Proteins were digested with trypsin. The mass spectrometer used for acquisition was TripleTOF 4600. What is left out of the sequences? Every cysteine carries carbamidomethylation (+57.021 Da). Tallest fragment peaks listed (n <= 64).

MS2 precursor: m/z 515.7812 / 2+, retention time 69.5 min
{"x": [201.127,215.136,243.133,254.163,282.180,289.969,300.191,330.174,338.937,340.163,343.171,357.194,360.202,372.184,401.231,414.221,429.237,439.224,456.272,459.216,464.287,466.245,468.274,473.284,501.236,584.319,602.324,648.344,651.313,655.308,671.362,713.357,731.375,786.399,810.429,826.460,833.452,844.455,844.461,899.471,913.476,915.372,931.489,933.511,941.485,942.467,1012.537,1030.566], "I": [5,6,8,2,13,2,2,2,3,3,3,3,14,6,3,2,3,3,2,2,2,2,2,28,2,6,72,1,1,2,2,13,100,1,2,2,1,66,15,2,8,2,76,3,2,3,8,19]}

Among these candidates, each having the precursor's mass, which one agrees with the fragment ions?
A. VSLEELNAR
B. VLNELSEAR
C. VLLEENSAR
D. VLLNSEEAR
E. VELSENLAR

Best fit: A

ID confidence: very high
Identified fragments: 243.133 int(LE), 282.180 b3-18, 300.191 b3, 343.171 y3-17, 360.202 y3, 414.221 y7-17^2+, 429.237 b4, 466.245 y8^2+, 473.284 y4, 584.319 y5-18, 602.324 y5, 671.362 b6, 713.357 y6-18, 731.375 y6, 844.455 y7, 913.476 y8-18, 931.489 y8